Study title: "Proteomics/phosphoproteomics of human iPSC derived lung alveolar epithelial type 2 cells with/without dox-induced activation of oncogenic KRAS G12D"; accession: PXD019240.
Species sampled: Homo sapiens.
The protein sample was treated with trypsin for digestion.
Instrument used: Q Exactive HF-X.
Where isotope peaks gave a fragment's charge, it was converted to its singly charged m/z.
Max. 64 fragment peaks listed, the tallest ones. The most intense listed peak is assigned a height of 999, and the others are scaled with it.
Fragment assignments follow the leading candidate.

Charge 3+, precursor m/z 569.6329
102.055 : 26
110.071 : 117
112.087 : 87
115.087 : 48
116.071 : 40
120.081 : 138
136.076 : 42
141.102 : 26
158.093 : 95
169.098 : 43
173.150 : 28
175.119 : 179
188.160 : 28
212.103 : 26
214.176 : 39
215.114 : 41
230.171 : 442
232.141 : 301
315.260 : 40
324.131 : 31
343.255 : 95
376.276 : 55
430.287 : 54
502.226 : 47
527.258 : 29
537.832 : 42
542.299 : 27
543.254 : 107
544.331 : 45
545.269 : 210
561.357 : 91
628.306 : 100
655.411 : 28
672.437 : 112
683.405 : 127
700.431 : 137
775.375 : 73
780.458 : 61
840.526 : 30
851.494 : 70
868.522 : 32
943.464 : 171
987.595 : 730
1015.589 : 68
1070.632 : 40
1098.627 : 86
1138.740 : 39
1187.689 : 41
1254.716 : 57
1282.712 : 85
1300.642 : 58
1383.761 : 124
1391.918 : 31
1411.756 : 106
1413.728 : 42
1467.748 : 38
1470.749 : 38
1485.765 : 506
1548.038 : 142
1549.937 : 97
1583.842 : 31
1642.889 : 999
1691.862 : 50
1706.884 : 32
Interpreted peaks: 175.119 is y1, 232.141 is y2, 545.269 is y5, 343.255 is b1, 430.287 is b2, 544.331 is b3, 700.431 is b4, 868.522 is b6, 1015.589 is b7, 158.093 is y1-NH3, 215.114 is y2-NH3, 527.258 is y5-H2O, 628.306 is y6-CH4SO, 775.375 is y7-CH4SO, 943.464 is y9-CH4SO, 1300.642 is y12-CH4SO, 683.405 is b4-NH3, 780.458 is b5-NH3, 851.494 is b6-NH3, 1098.627 is b8-CH4SO, 1282.712 is b10-CH4SO, 1411.756 is b11-CH4SO, 315.260 is a1, 672.437 is a4, 840.526 is a6, 987.595 is a7, 1706.884 is p, 102.055 is imm E, 112.087 is imm R-NH3, 120.081 is imm F, 230.171 is cleaved tag
First choice: (tmt)-LSNRPAFM(ox)PSEGR - secure, 99%
Mods: a TMT 6/10/11-plex tag on the N-terminus and oxidation on M8 | Chemical formula: C70[13C]4H120N21[15N]O22S | Monoisotopic mass: 1705.8773 Da | Explained intensity: 55% | Bonds covered: 9 of 12 | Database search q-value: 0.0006 | From protein: Alpha-actinin-1 (ACTN1, P12814) | Position in protein: 347-359